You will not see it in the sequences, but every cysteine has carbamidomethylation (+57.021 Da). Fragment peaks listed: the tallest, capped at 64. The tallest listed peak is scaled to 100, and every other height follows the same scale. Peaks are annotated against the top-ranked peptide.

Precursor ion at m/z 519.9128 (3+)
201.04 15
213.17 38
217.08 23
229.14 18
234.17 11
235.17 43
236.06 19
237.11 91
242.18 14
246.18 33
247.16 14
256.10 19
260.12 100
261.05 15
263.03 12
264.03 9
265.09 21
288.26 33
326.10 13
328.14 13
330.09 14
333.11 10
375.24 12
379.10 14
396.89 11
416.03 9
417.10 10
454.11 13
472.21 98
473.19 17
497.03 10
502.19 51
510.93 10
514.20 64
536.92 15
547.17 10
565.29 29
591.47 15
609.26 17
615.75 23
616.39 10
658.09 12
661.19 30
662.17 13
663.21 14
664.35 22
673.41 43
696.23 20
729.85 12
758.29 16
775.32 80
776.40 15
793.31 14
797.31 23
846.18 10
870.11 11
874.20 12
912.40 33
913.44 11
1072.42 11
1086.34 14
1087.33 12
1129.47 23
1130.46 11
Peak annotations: [(260.12, "y2 +LK"), (375.24, "y3 +D"), (472.21, "y4 +P"), (237.11, "y4++"), (609.26, "y5 +H"), (696.23, "y6 +S"), (797.31, "y7 +T"), (912.40, "y8 +D"), (1072.42, "y9 +C"), (536.92, "y9++"), (1129.47, "y10 +G"), (565.29, "y10++"), (615.75, "y11++ +T"), (673.41, "y12++ +D"), (729.85, "y13++ +L"), (213.17, "b2 +VL"), (328.14, "b3 +D"), (1086.34, "b10"), (242.18, "y2-H2O"), (514.20, "prec-H2O+++"), (473.19, "y4 M+1"), (913.44, "y8 M+1"), (1130.46, "y10 M+1")]
Top candidate: VLDTGCDTSHPDLK, 99%
Intensity explained: 50%
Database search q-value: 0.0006
Neutral mass: 1556.717 Da
Peptide ends: one end was not made by the enzyme

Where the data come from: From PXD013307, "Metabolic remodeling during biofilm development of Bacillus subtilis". Derived from Bacillus subtilis subsp. subtilis NCIB 3610 = ATCC 6051 = DSM 10. Sample details: strain: NCIB 3610; material: pellicle biofilm cells; time: 28 h. Digestion was done with trypsin. Fragmentation: HCD. Expect fragment mass errors of up to 0.5 m/z.